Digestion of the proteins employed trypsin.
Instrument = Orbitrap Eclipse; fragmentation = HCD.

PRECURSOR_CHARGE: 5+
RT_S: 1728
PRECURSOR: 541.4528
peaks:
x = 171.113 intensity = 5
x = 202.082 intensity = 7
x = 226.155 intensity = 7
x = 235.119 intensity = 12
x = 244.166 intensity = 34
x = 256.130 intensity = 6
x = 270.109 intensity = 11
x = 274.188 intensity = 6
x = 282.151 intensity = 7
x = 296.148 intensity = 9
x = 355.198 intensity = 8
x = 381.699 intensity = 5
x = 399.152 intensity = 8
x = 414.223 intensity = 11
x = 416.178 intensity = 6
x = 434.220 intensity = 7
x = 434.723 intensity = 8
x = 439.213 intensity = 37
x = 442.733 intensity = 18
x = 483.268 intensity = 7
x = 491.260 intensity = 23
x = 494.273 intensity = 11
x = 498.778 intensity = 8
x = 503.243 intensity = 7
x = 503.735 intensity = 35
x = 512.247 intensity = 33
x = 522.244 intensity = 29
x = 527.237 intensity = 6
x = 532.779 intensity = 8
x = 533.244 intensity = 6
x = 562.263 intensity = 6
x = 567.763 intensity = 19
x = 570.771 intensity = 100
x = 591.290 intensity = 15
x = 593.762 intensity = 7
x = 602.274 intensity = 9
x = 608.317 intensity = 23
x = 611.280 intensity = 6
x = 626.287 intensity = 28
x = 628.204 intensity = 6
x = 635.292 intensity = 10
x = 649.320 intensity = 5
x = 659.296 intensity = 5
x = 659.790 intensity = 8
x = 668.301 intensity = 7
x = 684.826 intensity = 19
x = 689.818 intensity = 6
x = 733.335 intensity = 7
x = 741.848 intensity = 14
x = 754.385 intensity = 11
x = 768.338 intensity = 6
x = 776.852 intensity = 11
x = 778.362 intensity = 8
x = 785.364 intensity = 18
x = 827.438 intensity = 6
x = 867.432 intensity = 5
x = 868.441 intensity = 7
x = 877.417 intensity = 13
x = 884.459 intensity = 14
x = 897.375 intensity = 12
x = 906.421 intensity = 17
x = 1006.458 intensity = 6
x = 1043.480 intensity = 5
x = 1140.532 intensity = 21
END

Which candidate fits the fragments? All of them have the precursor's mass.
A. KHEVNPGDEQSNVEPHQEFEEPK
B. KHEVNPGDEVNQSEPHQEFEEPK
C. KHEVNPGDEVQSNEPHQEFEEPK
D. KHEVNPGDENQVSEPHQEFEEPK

The answer is A, KHEVNPGDEQSNVEPHQEFEEPK. Per candidate, the matched b and y ions number 22 for A, 16 for B, 16 for C and 16 for D.

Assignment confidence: 99%
Interpreted peaks:
mz,ion
244.166,y2
649.320,y5
778.362,y6
906.421,y7
1043.480,y8
522.244,y8²⁺
1140.532,y9
570.771,y9²⁺
635.292,y10²⁺
684.826,y11²⁺
741.848,y12²⁺
785.364,y13²⁺
494.273,b4
608.317,b5
381.699,b7²⁺
877.417,b8
439.213,b8²⁺
1006.458,b9
503.735,b9²⁺
567.763,b10²⁺
611.280,b11²⁺
668.301,b12²⁺
226.155,y2-H2O
355.198,y3-H2O
626.287,y10-H2O²⁺
733.335,y12-NH3²⁺
776.852,y13-NH3²⁺
591.290,b5-NH3
296.148,b5-NH3²⁺
602.274,b11-H2O²⁺
659.296,b12-H2O²⁺
659.790,b12-NH3²⁺
202.082,int(SN)
235.119,int(PH)
270.109,int(PGD)
399.152,int(PGDE)